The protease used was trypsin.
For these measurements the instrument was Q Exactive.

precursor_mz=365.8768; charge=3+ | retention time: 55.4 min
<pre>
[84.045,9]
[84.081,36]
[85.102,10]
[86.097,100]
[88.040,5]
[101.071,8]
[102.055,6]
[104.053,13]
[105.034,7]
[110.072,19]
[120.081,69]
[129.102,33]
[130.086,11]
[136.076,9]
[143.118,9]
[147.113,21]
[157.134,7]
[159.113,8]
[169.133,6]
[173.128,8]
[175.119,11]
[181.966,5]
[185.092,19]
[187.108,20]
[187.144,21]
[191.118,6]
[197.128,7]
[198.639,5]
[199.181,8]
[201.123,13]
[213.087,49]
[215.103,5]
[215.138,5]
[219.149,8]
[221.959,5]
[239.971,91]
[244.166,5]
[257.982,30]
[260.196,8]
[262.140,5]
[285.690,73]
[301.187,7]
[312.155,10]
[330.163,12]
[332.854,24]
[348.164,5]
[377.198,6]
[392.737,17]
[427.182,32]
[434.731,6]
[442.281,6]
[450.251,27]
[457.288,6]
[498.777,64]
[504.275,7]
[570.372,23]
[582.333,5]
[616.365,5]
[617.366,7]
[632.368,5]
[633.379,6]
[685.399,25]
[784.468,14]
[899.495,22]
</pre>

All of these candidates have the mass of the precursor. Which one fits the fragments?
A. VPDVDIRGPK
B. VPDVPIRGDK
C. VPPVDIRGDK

Option A, VPDVDIRGPK. Match counts for b and y ions: 14 for A, 10 for B and 6 for C.

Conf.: 99%
Assigned peaks:
imm. K-NH3 84.081
imm. L/I 86.097
imm. D 88.040
y1-H2O 129.102
y1-NH3 130.086
y1 147.113
a2 169.133
b2 197.128
y2 244.166
y5++ 285.690
y3 301.187
b3 312.155
y9+++ 332.854
y7++ 392.737
PDVD internal 427.182
y8++ 450.251
y4 457.288
y9++ 498.777
y5 570.372
y6 685.399
y7 784.468
y8 899.495